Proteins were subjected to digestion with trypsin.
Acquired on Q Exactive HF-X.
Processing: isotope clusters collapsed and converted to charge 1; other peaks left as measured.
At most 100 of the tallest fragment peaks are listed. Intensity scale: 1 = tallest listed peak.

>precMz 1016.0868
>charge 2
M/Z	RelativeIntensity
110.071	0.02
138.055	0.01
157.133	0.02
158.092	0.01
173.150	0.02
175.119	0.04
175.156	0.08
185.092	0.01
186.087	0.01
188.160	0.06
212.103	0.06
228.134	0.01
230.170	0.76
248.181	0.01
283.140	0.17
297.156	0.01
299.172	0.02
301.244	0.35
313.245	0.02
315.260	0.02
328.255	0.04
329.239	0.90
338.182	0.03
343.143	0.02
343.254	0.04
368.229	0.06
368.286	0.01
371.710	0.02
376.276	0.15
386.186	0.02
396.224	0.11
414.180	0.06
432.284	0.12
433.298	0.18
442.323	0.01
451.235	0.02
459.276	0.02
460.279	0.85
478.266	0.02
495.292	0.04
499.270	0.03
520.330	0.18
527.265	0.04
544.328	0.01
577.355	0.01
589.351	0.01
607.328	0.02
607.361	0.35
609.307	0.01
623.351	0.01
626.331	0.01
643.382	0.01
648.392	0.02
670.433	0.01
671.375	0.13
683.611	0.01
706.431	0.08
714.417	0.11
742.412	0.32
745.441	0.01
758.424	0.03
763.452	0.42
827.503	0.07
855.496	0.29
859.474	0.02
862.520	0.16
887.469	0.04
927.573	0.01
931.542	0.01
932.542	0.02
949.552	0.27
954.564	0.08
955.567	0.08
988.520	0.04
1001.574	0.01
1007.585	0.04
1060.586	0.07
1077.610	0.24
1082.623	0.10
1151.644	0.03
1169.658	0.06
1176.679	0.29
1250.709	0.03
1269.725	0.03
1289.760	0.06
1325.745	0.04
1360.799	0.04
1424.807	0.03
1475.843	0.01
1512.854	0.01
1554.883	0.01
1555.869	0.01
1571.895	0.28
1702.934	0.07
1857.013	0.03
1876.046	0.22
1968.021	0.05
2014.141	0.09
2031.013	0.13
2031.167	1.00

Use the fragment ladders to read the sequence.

The precursor appears at m/z 1016.0868 with charge 2+; its neutral mass is 2030.159 Da.

y series, C-terminal end first, starting from the mass of water plus a proton (19.018):
y1 376.276: +357.258 = K(+229.16)
y2 433.298: +57.022 = G
y3 520.330: +87.032 = S
y4 607.361: +87.031 = S
y5 706.431: +99.070 = V
y6 763.452: +57.021 = G
y7 862.520: +99.068 = V
y8 949.552: +87.032 = S
y9 1077.610: +128.058 = Q
y10 1176.679: +99.069 = V
y11 1289.760: +113.081 = L/I
y12 1360.799: +71.039 = A
y14 1571.895: +211.096 = a gap consistent with N + P
y15 1702.934: +131.039 = M
Subtracting the last y ion from MH+: 328.23 = V with the terminal +229.16

b ladder, read from the N-terminal end, beginning with a proton (1.007):
b1 329.239: +328.232 = V with the terminal +229.16
b2 460.279: +131.040 = M
b4 671.375: +211.096 = a gap consistent with N + P
b5 742.412: +71.037 = A
b6 855.496: +113.084 = L/I
b7 954.564: +99.068 = V
b8 1082.623: +128.059 = Q
b9 1169.658: +87.035 = S
b? 1325.745: +156.087 = a gap consistent with R, or G + V
b? 1424.807: +99.062 = V

Result: [TMT6plex]-VM[211.096 Da]ALVQSVGVSSGK[TMT6plex], incomplete where a mass is shown. L = Leu or Ile.

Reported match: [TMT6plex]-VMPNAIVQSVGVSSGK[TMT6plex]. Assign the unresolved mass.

211.096: PN, 211.096 by calculation
Its calculated mass is 2030.160 Da, and the precursor gives 2030.159.

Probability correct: 0.99
Peaks accounted for: 2031.167 = prec, 329.239 = b1, 460.279 = b2, 230.170 = tag ion, 763.452 = y6, 607.361 = y4, 301.244 = a1, 742.412 = b5, 855.496 = b6, 1176.679 = y10, 1571.895 = y14, 949.552 = y8, 1077.610 = y9, 520.330 = y3, 433.298 = y2, 283.140 = internal PNA, 862.520 = y7, 376.276 = y1, 671.375 = b4, 432.284 = a2, 396.224 = internal PNAI, 714.417 = a5, 1082.623 = b8, 955.567 = b7 iso1, 954.564 = b7, 706.431 = y5, 827.503 = a6, 1702.934 = y15, 1060.586 = y9-NH3, 1169.658 = b9, 1289.760 = y11, 212.103 = internal PN, 414.180 = internal MPNA, 495.292 = internal PNAIV, 1325.745 = b11, 1360.799 = y12, 1250.709 = b10-H2O, 1424.807 = b12, 1151.644 = b9-H2O, 343.143 = internal MPN, 299.172 = internal NAI, 643.382 = a4, 623.351 = internal PNAIVQ, 745.441 = y6-H2O, 158.092 = internal NA-CO, 228.134 = internal VQ, 186.087 = internal NA, 1554.883 = y14-NH3, 931.542 = y8-H2O, 589.351 = y4-H2O